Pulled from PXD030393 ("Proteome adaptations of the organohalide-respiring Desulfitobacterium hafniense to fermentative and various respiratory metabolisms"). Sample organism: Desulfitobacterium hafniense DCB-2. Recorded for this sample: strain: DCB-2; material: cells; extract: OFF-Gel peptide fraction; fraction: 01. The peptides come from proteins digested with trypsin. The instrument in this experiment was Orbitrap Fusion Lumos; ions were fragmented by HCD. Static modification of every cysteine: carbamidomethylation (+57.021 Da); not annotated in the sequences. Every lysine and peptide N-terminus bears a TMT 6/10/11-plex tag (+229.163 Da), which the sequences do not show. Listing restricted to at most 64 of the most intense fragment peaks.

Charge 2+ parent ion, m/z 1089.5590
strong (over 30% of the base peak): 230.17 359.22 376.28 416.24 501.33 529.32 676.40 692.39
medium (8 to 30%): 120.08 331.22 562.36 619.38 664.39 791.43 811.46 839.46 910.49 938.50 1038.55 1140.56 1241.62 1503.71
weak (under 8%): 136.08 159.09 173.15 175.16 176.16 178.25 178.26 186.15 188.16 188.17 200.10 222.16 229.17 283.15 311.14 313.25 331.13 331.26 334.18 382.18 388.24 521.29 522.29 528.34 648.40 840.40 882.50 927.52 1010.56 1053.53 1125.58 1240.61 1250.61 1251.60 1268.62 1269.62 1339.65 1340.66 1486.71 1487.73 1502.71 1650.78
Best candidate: EGIYFAQSDFDGGWK (99%)
Mods: only the fixed ones
Calculated monoisotopic mass: 2177.0835 Da
Matched intensity: 89%
Bonds covered: 14 of 14
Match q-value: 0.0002
Taxon: Desulfitobacterium hafniense
Residues the ladder does not order: none
Fragment assignments:
120.08 → imm(F)
136.08 → imm(Y)
159.09 → imm(W)
200.10 → internal AQ
230.17 → whole tag
283.15 → internal YF-CO
311.14 → internal YF
331.13 → internal QSD
331.22 → a1+
334.18 → internal GIY
359.22 → b1+
376.28 → y1+
382.18 → internal YFA
388.24 → a2+
416.24 → b2+
501.33 → a3+
529.32 → b3+
562.36 → y2+
619.38 → y3+
664.39 → a4+
676.40 → y4+
692.39 → b4+
791.43 → y5+
811.46 → a5+
839.46 → b5+
882.50 → a6+
910.49 → b6+
938.50 → y6+
1010.56 → a7+
1038.55 → b7+
1053.53 → y7+
1125.58 → b8+
1140.56 → y8+
1240.61 → b9+
1241.62 → b9+ isotope
1250.61 → y9-H2O+
1251.60 → y9-NH3+
1268.62 → y9+
1269.62 → y9+ isotope
1339.65 → y10+
1340.66 → y10+ isotope
1502.71 → b11+